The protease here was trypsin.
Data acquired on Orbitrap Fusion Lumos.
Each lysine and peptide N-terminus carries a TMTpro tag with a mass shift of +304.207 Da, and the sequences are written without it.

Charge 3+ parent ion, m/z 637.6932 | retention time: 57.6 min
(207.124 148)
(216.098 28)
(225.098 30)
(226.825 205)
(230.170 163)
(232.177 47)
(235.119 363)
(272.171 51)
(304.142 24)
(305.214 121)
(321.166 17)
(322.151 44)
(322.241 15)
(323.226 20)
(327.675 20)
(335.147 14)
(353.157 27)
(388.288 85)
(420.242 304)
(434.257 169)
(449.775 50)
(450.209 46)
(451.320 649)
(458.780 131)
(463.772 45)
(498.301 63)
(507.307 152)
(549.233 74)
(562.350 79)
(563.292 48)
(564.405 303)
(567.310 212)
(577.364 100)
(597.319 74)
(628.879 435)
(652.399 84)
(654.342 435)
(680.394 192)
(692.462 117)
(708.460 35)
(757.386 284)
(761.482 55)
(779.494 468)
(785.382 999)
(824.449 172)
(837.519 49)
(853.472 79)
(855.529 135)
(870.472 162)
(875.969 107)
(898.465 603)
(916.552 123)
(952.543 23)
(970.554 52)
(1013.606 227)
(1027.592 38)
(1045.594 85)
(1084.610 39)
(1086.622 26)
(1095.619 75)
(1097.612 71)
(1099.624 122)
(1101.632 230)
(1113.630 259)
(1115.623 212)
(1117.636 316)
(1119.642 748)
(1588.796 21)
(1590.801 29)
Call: EYGMIPHSQIK
ID confidence: 99%
Modifications: only the fixed ones
Molecular formula: C74[13C]14H141N17[15N]4O23S
Calculated monoisotopic mass: 1910.0581 Da
Error: -0.2 ppm
Neutral mass: 1910.058 Da
Order not fixed by the main ion series: none
Fragment annotation:
207.12,internal-PH-CO
216.10,internal-SQ
225.10,internal-HS
235.12,internal-PH
304.14,internal-PHS-H2O
305.21,intact tag
322.15,internal-PHS
335.15,internal-HSQ-H2O
353.16,internal-HSQ
434.26,b1+
449.78,y5-H2O++
450.21,internal-PHSQ
451.32,y1+
458.78,y5++
498.30,y6-H2O++
507.31,y6++
563.29,internal-PHSQI
564.41,y2+
597.32,b2+
654.34,b3+
692.46,y3+
757.39,a4+
761.48,y4-H2O+
779.49,y4+
785.38,b4+
870.47,a5+
898.47,b5+
916.55,y5+
1013.61,y6+